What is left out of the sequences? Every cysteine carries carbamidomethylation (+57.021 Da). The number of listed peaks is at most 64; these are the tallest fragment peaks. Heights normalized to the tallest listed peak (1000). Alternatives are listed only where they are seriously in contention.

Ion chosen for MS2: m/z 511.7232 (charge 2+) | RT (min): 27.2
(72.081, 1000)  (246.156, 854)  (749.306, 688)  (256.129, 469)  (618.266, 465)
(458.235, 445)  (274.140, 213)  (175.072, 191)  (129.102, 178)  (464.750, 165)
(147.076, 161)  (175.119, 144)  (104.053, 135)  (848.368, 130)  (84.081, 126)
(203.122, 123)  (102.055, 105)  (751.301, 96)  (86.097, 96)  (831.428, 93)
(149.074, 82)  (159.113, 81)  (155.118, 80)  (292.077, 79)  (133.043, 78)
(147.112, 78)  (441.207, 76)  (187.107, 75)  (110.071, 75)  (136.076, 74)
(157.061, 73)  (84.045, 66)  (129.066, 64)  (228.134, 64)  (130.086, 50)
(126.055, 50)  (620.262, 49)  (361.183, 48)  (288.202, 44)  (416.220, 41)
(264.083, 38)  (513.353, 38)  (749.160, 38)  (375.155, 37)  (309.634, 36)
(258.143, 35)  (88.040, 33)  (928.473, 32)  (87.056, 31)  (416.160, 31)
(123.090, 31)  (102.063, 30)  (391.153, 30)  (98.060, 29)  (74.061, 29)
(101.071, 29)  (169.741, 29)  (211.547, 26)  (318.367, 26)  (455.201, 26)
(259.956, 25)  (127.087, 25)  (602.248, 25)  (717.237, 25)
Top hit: SSVMCPDAR, firm, 99%
Theoretical neutral mass: 1021.4321 Da
Matched intensity: 70%
Backbone bonds with an ion: 7 of 8
Protein match: Progranulin (GRN, P28799)
Precursor neutral mass: 1021.432 Da
Order not fixed by the main ion series: none
Identified fragments: 175.119 (y(1)); 246.156 (y(2)); 361.183 (y(3)); 458.235 (y(4)); 618.266 (y(5)); 309.634 (y(5)^2); 749.306 (y(6)); 375.155 (y(6)^2); 848.368 (y(7)); 175.072 (b(2)); 274.140 (b(3)); 441.207 (y(4)-NH3); 157.061 (b(2)-H2O); 256.129 (b(3)-H2O); 147.076 (a(2)); 159.113 (internal SV-CO); 187.107 (internal SV); 264.083 (internal MC-CO); 292.077 (internal MC); 72.081 (V immonium); 88.040 (D immonium); 104.053 (M immonium); 133.043 (C(cam) immonium)

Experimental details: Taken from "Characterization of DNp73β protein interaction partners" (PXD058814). The sample originates from Homo sapiens. Sample conditions: strain: Saos-2; material: cells; genotype: adenoviral overexpression of DNp73beta; extract: co-immunoprecipitate. Peptides were generated by digestion with trypsin. Fragmentation by HCD; spectra measured on Q Exactive HF.